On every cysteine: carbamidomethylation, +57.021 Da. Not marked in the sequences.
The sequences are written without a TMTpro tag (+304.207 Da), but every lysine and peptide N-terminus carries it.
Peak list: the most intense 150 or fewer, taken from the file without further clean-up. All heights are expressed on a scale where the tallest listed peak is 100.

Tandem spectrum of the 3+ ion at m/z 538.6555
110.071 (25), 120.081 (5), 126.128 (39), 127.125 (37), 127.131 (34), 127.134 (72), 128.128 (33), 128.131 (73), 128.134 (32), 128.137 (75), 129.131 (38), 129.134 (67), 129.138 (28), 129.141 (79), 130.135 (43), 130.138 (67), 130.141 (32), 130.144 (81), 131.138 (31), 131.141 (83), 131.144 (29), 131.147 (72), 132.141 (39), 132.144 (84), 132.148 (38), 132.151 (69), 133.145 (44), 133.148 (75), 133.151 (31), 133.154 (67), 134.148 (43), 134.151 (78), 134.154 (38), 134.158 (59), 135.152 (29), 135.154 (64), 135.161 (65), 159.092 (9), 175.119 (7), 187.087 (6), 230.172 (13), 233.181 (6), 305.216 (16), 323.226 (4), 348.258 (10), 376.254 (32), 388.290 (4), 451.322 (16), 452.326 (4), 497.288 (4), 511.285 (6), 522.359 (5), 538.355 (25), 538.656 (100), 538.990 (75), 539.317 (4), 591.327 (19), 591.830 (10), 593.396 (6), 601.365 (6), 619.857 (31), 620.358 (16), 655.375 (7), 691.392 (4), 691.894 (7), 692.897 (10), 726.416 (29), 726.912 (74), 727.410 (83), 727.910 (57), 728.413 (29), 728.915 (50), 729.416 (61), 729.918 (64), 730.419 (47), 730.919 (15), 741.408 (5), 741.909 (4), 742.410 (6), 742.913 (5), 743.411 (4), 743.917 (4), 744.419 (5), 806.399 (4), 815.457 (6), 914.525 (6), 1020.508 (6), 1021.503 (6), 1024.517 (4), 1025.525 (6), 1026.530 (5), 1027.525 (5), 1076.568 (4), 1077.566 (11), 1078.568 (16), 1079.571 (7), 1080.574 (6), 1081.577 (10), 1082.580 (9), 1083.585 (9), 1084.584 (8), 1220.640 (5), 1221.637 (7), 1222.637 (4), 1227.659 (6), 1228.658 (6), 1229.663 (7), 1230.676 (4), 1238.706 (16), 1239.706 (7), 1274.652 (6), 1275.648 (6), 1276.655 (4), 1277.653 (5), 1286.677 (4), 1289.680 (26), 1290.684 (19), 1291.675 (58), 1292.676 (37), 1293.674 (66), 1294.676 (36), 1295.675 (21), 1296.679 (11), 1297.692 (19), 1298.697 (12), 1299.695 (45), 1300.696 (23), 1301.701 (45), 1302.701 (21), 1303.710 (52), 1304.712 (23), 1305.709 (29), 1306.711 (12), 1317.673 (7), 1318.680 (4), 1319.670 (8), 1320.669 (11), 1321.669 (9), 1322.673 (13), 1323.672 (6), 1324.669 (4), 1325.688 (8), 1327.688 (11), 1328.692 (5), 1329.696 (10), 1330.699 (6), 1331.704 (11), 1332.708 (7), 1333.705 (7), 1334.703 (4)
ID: APQVVAEAAK plus a sodium ion in place of a proton (+21.982 Da), site not determined
Match confidence: 0.40
Measured neutral mass: 1612.945 Da
Assigned peaks:
538.656 parent+++
132.144 reporter
131.141 reporter
130.144 reporter
129.141 reporter
134.151 reporter
128.137 reporter
538.990 parent+++ isotope
133.148 reporter
128.131 reporter
127.134 reporter
131.147 reporter
132.151 reporter
133.154 reporter
129.134 reporter
130.138 reporter
135.161 reporter
135.154 reporter
134.158 reporter
133.145 reporter
130.135 reporter
134.148 reporter
132.141 reporter
126.128 reporter
129.131 reporter
134.154 reporter
132.148 reporter
127.125 reporter
127.131 reporter
128.128 reporter
130.141 reporter
376.254 b1
128.134 reporter
133.151 reporter
131.138 reporter
619.857 y9++
131.144 reporter
135.152 reporter
726.416 y4-H2O
129.138 reporter
305.216 cleaved tag
451.322 y1
1238.706 y9
620.358 y9++ isotope
348.258 a1
1239.706 y9 isotope
593.396 y3
914.525 y6
815.457 y5
601.365 b3
522.359 y2
744.419 y4
452.326 y1 isotope

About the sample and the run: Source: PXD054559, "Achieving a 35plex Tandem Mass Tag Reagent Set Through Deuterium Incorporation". Organism(s): Homo sapiens. Conditions of this sample: material: cells. enzyme=trypsin. Fragmented using HCD.